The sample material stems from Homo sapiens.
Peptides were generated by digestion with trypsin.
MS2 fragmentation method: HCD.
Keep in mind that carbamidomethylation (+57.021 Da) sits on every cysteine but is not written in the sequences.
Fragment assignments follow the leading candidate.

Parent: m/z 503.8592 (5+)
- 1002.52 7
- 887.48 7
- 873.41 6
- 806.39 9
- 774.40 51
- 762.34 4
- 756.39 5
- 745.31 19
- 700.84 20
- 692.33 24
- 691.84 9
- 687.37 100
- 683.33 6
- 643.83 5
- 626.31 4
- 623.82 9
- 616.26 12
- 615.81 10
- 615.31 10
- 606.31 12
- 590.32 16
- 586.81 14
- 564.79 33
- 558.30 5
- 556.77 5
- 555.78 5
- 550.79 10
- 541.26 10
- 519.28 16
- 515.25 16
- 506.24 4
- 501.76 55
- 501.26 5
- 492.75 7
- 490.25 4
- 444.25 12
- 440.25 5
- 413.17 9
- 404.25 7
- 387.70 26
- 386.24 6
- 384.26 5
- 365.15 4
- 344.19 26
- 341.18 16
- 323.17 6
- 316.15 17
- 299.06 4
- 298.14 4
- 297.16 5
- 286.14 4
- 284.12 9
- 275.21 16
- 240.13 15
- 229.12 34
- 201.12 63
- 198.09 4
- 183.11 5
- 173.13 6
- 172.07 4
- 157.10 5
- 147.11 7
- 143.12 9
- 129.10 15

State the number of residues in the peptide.
Number of residues: 24.

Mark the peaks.
147.11 [y1], 275.21 [y2], 404.25 [y3], 519.28 [y4], 590.32 [y5], 687.37 [y6], 344.19 [y6 2+], 774.40 [y7], 387.70 [y7 2+], 887.48 [y8], 444.25 [y8 2+], 1002.52 [y9], 501.76 [y9 2+], 558.30 [y10 2+], 586.81 [y11 2+], 643.83 [y12 2+], 616.26 [b6], 745.31 [b7], 873.41 [b8], 515.25 [b10 2+], 564.79 [b11 2+], 615.31 [b12 2+], 700.84 [b14 2+], 129.10 [y1-H2O], 386.24 [y3-H2O], 756.39 [y7-H2O], 492.75 [y9-H2O 2+], 506.24 [b10-H2O 2+], 555.78 [b11-H2O 2+], 606.31 [b12-H2O 2+], 691.84 [b14-H2O 2+], 692.33 [b14-NH3 2+], 806.39 [b16-NH3 2+], 157.10 [internal GV], 172.07 [internal NG], 173.13 [internal VT-CO], 183.11 [internal VT-H2O], 201.12 [internal VT], 229.12 [internal LD], 284.12 [internal PAD], 286.14 [internal GLD], 298.14 [internal DLS-H2O], 316.15 [internal DLS], 384.26 [internal KGVV], 413.17 [internal PADE], 541.26 [internal PADEK], 615.81 [b12 2+ isotope]

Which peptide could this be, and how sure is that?
GSGREEEKGVVTNGLDLSPADEKK
Confidence: 99%

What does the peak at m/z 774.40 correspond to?
Peak at m/z 774.40, assigned y7: the last 7 residues (SPADEKK), charge 1+.